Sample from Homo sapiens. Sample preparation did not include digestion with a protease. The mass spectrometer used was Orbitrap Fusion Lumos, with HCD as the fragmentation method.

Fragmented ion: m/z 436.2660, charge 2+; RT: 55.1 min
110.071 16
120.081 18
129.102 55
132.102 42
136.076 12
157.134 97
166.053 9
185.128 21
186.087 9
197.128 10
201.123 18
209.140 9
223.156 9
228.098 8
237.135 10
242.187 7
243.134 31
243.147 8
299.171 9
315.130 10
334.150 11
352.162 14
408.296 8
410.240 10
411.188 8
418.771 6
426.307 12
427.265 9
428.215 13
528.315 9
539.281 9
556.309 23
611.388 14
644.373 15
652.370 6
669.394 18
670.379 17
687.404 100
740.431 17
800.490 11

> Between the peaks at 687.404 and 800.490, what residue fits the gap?
Observed difference: 113.086. Matching residue: leucine or isoleucine (L/I). Residue mass: 113.084.

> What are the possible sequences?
{"ALKLGQEL": "95%"}

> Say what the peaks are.
ion	m/z
y(6)	687.404
a(2)	157.134
y(1)	132.102
y(2)-H2O	243.134
b(2)	185.128
y(6)-H2O	669.394
b(7)	740.431
y(6)-NH3	670.379
b(6)	611.388
y(4)-H2O	428.215
b(4)	426.307
y(7)	800.490
int(GQE)	315.130
int(GQ)	186.087
int(LGQ)	299.171
p-H2O++	427.265
b(4)-H2O	408.296
int(LK)	242.187

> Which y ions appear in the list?
y1, y6 and y7.

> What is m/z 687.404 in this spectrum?
The peak at m/z 687.404 comes from y(6), that is, the last 6 residues (KLGQEL), charge 1+.

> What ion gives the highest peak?
It is y(6) at m/z 687.404: the last 6 residues (KLGQEL), charge 1+.